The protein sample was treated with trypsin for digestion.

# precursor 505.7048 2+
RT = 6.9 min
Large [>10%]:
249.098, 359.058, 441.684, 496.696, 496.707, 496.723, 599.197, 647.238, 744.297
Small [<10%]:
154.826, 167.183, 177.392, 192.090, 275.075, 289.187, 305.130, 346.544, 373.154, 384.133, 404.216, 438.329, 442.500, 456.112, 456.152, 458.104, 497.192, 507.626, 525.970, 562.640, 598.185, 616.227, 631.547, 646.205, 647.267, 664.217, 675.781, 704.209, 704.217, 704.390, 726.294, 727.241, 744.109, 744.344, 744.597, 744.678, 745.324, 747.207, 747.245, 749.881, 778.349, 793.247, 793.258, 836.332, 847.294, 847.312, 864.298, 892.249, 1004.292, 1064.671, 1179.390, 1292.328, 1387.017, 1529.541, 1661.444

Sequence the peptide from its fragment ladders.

The precursor m/z of 505.7048 at charge 2+ translates to a neutral mass of 1009.395 Da.

y series read C-terminus first; origin at water plus a proton (19.018):
y ion 289.187: +270.169 = a gap that this step does not resolve
y ion 404.216: +115.029 = D
y ion 647.238: +243.022 = Y(+79.97)
y ion 744.297: +97.059 = P
Subtracting the last y ion from MH+: 266.11 = possibly E + H

b ladder (N-terminus first), start = proton (1.007):
b ion 793.258: +792.251 = a gap that this step does not resolve
b ion 864.298: +71.040 = A
Spacing between the final b ion and MH+ minus water: 128.09 = K

Across the two ladders, b 793.258 to the complement of y 289.187: 71.04 = A

Putting the steps together: (266.11 Da)PY(+79.97)DAAK. This is not a full sequence.

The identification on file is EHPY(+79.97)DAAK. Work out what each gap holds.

266.11: EH, 266.102 by calculation
The whole peptide comes to 1009.391 Da, against 1009.395 measured.

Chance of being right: 0.99
Interpreted peaks: 249.098 is b2-H2O; 289.187 is y3; 404.216 is y4; 496.696 is precursor-H2O++; 497.192 is precursor-NH3++; 647.238 is y5; 704.209 is b5-H2O; 726.294 is y6-H2O; 744.297 is y6; 793.258 is b6; 864.298 is b7